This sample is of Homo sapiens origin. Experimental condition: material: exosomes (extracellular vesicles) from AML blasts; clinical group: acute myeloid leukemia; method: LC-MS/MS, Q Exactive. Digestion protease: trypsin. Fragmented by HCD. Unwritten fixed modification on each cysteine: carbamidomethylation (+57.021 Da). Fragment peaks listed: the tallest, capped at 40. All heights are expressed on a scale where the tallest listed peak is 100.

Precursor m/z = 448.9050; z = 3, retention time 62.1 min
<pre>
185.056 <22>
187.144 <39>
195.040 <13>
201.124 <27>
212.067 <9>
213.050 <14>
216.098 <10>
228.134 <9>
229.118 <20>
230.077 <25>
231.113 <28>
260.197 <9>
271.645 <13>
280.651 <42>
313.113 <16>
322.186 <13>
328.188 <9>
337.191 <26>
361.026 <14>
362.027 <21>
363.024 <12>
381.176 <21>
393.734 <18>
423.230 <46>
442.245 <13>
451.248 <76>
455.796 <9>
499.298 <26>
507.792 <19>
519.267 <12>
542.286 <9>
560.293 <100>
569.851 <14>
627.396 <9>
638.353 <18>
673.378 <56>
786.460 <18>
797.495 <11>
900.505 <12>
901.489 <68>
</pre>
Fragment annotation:
- int. IN[Deamidated]-CO, 201.124
- b2-H2O+, 212.067
- b2-NH3+, 213.050
- int. NT, 216.098
- int. IN[Deamidated], 229.118
- b2+, 230.077
- y4-H2O++, 271.645
- y4++, 280.651
- b3-H2O+, 313.113
- y2+, 322.186
- y5-H2O++, 328.188
- y5++, 337.191
- y6++, 393.734
- y3+, 423.230
- y7-H2O++, 442.245
- y7++, 451.248
- y8++, 507.792
- y4-H2O+, 542.286
- y4+, 560.293
- y5+, 673.378
- y6+, 786.460
- y7+, 901.489
Top candidate: DNTIN[Deamidated]LIHTFR
Est. probability: 99%
PTMs: deamidation on N5; Formula: C59H93N17O19; Mass error: +7.3 ppm; Share of listed intensity explained: 68%; From protein: Actin-related protein 2/3 complex subunit 2 (ARPC2, O15144); Species: Homo sapiens; Order not shown by the fragments: D1-N2, F10-R11